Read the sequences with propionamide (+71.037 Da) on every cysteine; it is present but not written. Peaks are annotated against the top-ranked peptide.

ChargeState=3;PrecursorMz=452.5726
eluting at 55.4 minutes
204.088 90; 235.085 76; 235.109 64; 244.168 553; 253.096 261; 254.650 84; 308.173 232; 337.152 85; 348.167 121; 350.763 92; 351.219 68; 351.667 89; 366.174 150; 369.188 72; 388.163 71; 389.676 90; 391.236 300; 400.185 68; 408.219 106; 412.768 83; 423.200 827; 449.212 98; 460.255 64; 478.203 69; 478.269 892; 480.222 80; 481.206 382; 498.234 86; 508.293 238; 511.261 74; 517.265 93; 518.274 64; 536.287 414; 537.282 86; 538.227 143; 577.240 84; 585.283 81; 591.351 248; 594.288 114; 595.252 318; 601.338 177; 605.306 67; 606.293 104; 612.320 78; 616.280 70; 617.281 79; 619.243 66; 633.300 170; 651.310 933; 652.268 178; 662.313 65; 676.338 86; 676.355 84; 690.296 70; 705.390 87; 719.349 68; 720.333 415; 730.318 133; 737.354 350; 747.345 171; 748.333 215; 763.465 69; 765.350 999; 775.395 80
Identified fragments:
- y2, 244.168
- y3, 391.236
- y4, 478.269
- y5, 591.351
- y6, 705.390
- b3, 308.173
- b4, 423.200
- b5, 536.287
- b6, 651.310
- b7, 765.350
- b11++, 605.306
- y4-H2O, 460.255
- b5-H2O, 518.274
- b6-H2O, 633.300
- b7-H2O, 747.345
- b7-NH3, 748.333
- a5, 508.293
- internal-SF, 235.109
- internal-HD, 253.096
- internal-HDLD, 481.206
Match: GIHDLDNISFPK
Confidence in the match: 0.99
Elemental formula: C61H94N16O19
Precursor error: +5.8 ppm
Cleavages seen: 9 of 11
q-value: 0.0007
Protein match: Proteasome subunit beta type-2 (PSMB2, P49721)
Residues: 187-198
Protein's organism: Homo sapiens
Neutral mass: 1354.696 Da
Peptide ends: one end was not made by the enzyme
Order not shown by the fragments: G1-H3

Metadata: The specimen is from Homo sapiens. Conditions of this sample: material: cerebral cortex; clinical group: chronic traumatic encephalopathy; extract: sarkosyl-insoluble fraction. For digestion, trypsin was used. The spectra were recorded on timsTOF Pro.